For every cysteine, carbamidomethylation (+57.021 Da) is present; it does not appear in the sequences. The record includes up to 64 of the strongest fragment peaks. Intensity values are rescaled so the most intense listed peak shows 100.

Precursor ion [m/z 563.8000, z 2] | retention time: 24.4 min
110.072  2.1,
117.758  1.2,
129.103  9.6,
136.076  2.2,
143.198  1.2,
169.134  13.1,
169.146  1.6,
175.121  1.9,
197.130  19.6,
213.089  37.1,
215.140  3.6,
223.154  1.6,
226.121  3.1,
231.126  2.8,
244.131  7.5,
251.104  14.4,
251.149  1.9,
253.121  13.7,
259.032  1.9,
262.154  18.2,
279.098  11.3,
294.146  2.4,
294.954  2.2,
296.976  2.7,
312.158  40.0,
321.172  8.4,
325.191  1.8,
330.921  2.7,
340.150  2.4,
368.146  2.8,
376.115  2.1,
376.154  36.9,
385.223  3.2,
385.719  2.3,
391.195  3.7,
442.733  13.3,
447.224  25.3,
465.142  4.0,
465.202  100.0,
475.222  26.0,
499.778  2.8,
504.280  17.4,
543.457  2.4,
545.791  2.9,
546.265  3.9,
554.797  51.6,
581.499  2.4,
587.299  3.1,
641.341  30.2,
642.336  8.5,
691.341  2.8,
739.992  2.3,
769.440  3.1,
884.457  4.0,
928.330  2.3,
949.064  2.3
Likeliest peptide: ELDKHLESR, 99%
Modified residues: none
Molecular formula: C47H79N15O17
Precursor mass error: +6.7 ppm
Matched intensity: 35%
Cleavages seen: 7 of 8
Observed mass: 1125.585 Da
Order not shown by the fragments: E1-L2
Peak identities: 554.797 -> precursor-H2O++ | 312.158 -> b5++ | 641.341 -> y5+ | 262.154 -> y2+ | 504.280 -> y4+ | 442.733 -> y7++ | 321.172 -> y5++ | 244.131 -> y4-NH3++ | 884.457 -> y7+ | 391.195 -> y3+ | 215.140 -> a2+ | 385.223 -> y6++ | 769.440 -> y6+ | 340.150 -> b3-H2O+ | 110.072 -> imm(H) | 175.121 -> y1+

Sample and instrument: The biological material was derived from Homo sapiens. The fragments were produced by HCD.